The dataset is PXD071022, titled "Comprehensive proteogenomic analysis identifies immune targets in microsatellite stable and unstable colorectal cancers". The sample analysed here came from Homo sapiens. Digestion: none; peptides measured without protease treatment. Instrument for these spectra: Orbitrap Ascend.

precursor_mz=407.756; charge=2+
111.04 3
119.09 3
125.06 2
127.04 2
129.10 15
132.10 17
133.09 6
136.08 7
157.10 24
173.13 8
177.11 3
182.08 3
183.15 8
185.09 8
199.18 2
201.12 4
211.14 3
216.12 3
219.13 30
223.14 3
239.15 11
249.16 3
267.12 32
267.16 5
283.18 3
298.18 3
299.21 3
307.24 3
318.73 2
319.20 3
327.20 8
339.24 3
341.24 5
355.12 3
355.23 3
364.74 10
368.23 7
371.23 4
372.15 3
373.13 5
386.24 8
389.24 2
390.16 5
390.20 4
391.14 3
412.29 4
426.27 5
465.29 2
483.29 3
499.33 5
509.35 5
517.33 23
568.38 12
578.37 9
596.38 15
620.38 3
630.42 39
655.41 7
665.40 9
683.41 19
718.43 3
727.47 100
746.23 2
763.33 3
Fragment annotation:
ion	m/z
y1 +L	132.10
y2 +S	219.13
y4 +GL	389.24
y5 +K	517.33
y6 +L	630.42
y7 +P	727.47
b2 +SP	185.09
b3 +L	298.18
b4 +K	426.27
b5 +G	483.29
b6 +L	596.38
b7 +S	683.41
y2-H2O	201.12
y4-H2O	371.23
y5-H2O	499.33
y7-H2O 2+	355.23
b5-H2O	465.29
b6-H2O	578.37
b7-H2O	665.40
a2	157.10
a6	568.38
a7	655.41
internal PL-CO	183.15
internal PL	211.14
internal LKG	299.21
internal PLK	339.24
internal KGLS	386.24
internal LKGL	412.29
internal PLKGL	509.35
Hits:
#1 SPLKGLSL, high
Modifications: none | Calculated mass: 813.4960 Da | Share of listed intensity explained: 67% | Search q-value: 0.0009 | Taxon: Homo sapiens